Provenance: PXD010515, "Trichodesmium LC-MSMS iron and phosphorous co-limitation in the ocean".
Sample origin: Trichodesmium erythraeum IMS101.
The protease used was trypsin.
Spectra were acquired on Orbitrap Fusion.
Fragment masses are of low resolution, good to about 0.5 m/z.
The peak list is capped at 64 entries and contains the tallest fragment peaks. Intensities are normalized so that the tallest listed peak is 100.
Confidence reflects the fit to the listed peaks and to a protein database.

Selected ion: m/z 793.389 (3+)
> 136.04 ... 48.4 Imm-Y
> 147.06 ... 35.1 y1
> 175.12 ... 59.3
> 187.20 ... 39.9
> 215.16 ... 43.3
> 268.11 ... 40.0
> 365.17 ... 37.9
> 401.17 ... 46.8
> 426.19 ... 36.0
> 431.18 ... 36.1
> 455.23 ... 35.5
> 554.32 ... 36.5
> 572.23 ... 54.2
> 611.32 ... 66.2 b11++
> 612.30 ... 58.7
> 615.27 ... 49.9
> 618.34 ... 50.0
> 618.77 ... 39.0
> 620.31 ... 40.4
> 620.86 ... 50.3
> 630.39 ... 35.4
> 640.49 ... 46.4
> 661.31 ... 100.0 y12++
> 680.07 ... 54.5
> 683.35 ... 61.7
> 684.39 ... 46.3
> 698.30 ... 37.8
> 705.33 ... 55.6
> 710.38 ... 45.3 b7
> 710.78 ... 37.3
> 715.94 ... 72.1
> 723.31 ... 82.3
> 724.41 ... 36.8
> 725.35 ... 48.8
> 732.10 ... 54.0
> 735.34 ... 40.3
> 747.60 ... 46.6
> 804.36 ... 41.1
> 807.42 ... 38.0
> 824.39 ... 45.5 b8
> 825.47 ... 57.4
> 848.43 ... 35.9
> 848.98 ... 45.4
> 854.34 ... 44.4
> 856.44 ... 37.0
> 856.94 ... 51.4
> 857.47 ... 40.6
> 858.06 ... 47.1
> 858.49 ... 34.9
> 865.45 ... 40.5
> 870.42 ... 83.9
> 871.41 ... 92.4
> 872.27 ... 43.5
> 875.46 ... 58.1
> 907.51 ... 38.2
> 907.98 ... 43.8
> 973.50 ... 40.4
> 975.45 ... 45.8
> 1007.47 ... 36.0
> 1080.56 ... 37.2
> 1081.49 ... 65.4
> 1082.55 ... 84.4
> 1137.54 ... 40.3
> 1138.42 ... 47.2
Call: QRPEAAGNSFYATGTSM[Oxidation]VLHPK
P(correct): 80%
Precursor neutral mass: 2377.145 Da